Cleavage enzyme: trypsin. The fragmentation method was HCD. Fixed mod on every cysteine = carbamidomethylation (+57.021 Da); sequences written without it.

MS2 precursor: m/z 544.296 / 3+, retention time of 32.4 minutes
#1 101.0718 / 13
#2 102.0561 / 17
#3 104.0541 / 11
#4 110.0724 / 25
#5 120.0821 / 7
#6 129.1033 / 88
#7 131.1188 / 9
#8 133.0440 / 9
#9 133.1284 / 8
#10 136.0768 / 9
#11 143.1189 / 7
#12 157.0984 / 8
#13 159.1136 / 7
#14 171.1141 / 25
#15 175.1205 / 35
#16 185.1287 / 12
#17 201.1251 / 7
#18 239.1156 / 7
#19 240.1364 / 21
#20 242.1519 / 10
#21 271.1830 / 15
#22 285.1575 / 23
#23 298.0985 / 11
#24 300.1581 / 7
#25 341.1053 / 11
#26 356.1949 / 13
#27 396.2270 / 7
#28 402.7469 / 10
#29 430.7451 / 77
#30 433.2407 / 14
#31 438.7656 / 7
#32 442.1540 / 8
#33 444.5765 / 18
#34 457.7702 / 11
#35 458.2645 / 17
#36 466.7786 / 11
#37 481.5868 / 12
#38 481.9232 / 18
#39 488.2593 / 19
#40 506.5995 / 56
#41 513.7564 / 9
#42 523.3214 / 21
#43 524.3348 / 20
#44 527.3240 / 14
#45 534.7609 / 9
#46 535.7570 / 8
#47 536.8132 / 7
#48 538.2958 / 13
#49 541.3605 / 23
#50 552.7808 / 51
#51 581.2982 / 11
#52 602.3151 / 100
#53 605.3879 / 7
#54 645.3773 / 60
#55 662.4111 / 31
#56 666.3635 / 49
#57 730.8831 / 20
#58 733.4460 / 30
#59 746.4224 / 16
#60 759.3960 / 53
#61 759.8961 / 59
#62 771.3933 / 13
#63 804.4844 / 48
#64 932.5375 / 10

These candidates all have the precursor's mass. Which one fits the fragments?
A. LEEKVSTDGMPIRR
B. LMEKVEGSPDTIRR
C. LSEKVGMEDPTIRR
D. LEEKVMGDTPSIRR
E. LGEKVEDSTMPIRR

E, LGEKVEDSTMPIRR. Matched ions (b and y): 4 for A, 2 for B, 4 for C, 2 for D and 14 for E.

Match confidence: 0.99
Annotation: E immonium = 102.0561 | M immonium = 104.0541 | a2 = 143.1189 | b2 = 171.1141 | y1 = 175.1205 | y4^2 = 271.1830 | b3 = 300.1581 | y7^2 = 430.7451 | y11^3 = 444.5765 | y8^2 = 488.2593 | y13^3 = 506.5995 | y4-NH3 = 524.3348 | b5 = 527.3240 | prec-H2O^3 = 538.2958 | y4 = 541.3605 | y9^2 = 552.7808 | y10^2 = 602.3151 | y11^2 = 666.3635 | y12^2 = 730.8831 | y13^2 = 759.3960 | y13^2 13C = 759.8961 | b7 = 771.3933